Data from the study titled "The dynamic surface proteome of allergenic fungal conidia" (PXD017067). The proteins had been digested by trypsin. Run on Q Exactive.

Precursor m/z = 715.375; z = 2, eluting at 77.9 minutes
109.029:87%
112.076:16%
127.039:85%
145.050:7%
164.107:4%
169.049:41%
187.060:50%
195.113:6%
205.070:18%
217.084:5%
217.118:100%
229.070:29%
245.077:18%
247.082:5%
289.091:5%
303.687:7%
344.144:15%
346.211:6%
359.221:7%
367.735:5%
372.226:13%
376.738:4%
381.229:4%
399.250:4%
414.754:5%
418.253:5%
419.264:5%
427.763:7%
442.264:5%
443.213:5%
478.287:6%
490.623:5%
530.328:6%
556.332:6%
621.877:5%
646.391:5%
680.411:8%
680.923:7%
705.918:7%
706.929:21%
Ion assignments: 217.118: y2, 245.077: b2, 344.144: b3, 443.213: b4, 217.084: a2, 442.264: int LSQI
Peptide call: DEVVESLSQIIPT [weak, 55%]